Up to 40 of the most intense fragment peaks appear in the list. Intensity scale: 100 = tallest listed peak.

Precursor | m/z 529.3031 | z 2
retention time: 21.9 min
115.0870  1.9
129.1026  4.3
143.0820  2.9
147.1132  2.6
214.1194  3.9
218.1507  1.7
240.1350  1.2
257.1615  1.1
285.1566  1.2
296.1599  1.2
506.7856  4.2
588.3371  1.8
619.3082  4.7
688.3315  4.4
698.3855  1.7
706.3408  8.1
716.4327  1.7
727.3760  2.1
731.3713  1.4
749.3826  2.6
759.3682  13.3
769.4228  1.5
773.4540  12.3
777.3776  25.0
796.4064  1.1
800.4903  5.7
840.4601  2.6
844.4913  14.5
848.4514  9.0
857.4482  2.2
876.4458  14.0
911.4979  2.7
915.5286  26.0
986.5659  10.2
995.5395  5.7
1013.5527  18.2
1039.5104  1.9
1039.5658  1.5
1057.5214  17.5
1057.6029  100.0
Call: AAAAGKQELAK
Assignment confidence: firm
Modifications: none | Chemical formula: C45H80N14O15 | Theoretical neutral mass: 1056.5928 Da | Mass error: -1.0 ppm | Share of listed intensity explained: 57% | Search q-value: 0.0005 | Source protein: Somatostatin (SST, P61278) | Protein positions: 40-50 | Species: Homo sapiens | Precursor neutral mass: 1056.592 Da
Fragment annotation:
115.0870  1.9 "a2+"
129.1026  4.3 "y1-H2O+"
143.0820  2.9 "b2+"
147.1132  2.6 "y1+"
214.1194  3.9 "b3+"
218.1507  1.7 "y2+"
240.1350  1.2 "?"
257.1615  1.1 "a4+"
285.1566  1.2 "b4+"
296.1599  1.2 "?"
506.7856  4.2 "?"
588.3371  1.8 "y5+"
619.3082  4.7 "?"
688.3315  4.4 "?"
698.3855  1.7 "?"
706.3408  8.1 "?"
716.4327  1.7 "y6+"
727.3760  2.1 "b8+"
731.3713  1.4 "?"
749.3826  2.6 "?"
759.3682  13.3 "?"
769.4228  1.5 "?"
773.4540  12.3 "y7+"
777.3776  25.0 "?"
796.4064  1.1 "?"
800.4903  5.7 "?"
840.4601  2.6 "b9+"
844.4913  14.5 "y8+"
848.4514  9.0 "?"
857.4482  2.2 "?"
876.4458  14.0 "?"
911.4979  2.7 "b10+"
915.5286  26.0 "y9+"
986.5659  10.2 "y10+"
995.5395  5.7 "?"
1013.5527  18.2 "?"
1039.5104  1.9 "?"
1039.5658  1.5 "?"
1057.5214  17.5 "?"
1057.6029  100.0 "prec+"

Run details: Organism(s): Homo sapiens. Sample details: strain: ECN90 beta-cell line; material: pancreatic beta cells; treatment: interferon-alpha; fraction: odd HPLC fractions pool. Keep in mind that nobody digested this sample with a protease before measuring it. The data come from Q Exactive HF.